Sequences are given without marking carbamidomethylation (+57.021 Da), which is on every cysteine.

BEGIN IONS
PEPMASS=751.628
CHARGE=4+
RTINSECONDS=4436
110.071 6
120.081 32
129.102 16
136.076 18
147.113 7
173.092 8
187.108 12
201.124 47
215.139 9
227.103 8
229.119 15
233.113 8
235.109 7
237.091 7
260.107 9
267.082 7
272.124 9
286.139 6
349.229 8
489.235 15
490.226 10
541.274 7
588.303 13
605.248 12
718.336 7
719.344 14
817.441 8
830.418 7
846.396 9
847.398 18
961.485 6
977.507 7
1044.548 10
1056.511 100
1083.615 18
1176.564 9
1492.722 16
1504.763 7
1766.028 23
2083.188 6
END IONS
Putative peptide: DIGCELAGVLVGHDVEAVIPEAFAHGAEK
Conf.: tentative
Assignments:
1056.511 → y10
201.124 → a2
120.081 → F immonium
129.102 → y1-18
229.119 → b2
227.103 → internal PE
541.274 → y5
830.418 → y8
147.113 → y1
286.139 → b3
110.071 → H immonium

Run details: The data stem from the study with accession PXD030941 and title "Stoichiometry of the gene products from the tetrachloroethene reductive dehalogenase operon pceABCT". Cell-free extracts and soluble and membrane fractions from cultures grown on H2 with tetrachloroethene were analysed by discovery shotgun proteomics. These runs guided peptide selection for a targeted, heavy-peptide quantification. Protease: trypsin. The measurements were made on Orbitrap Exploris 480.